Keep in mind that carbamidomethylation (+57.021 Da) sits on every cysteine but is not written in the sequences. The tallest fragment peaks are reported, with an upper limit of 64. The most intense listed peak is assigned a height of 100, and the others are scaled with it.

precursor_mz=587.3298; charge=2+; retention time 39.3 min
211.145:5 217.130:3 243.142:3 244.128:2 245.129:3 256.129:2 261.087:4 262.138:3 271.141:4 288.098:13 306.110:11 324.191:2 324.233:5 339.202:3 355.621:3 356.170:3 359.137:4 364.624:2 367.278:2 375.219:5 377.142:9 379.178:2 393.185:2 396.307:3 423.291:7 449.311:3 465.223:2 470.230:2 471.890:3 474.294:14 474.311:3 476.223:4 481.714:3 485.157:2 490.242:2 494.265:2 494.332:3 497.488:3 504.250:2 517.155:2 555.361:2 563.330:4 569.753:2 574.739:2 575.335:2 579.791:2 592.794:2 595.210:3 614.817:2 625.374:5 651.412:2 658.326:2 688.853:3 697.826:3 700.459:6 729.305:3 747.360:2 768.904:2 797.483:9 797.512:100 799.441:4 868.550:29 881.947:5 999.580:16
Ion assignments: y2 at 262.138 | y3 at 375.219 | y4 at 474.294 | y6 at 700.459 | y7 at 797.512 | y8 at 868.550 | y9 at 999.580 | b3 at 306.110 | b4 at 377.142 | b8 at 799.441 | y2-18 at 244.128 | b3-18 at 288.098 | b4-18 at 359.137 | PL internal at 211.145
Top candidate: SSMAPLIVLDK (99%)
Formula: C52H92N12O16S | Calculated monoisotopic mass: 1172.6475 Da | Intensity explained: 60% | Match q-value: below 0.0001 | Protein match: Glutathione hydrolase proenzyme (CCNA_00565, A0A0H3C5S0) | Residues: 462-472 | Neutral mass: 1172.645 Da | Order not fixed by the main ion series: D10-K11

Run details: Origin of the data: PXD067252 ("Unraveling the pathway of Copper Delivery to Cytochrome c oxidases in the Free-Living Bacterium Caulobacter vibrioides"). The sample derives from Caulobacter vibrioides NA1000. Digestion protease: trypsin. Instrument = timsTOF Pro.